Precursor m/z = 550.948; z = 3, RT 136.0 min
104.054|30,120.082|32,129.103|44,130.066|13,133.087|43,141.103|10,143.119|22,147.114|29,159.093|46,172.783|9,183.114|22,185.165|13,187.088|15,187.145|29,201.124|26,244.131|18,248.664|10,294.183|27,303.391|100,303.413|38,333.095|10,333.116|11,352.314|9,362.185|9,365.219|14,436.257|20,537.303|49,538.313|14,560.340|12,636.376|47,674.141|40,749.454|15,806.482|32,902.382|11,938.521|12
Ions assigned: 147.114 [y1 +K], 294.183 [y2 +F], 365.219 [y3 +A], 183.114 [y3²⁺], 436.257 [y4 +A], 537.303 [y5 +T], 636.376 [y6 +V], 749.454 [y7 +L], 806.482 [y8 +G], 902.382 [b8], 129.103 [y1-H2O], 201.124 [a2], 244.131 [internal TAA], 104.054 [immonium M], 120.082 [immonium F], 159.093 [immonium W]
Possible sequences:
1. EVWSPDMGLVTAAFK [confident, 99%]
Elemental formula: C76H115N17O22S | Monoisotopic mass: 1649.8123 Da | Share of listed intensity explained: 52% | Bonds covered: 8 of 14 | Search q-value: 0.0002

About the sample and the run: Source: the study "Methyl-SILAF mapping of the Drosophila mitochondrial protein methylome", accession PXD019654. Taxon: Drosophila melanogaster. Digestion: trypsin. Peptide fragmentation: HCD.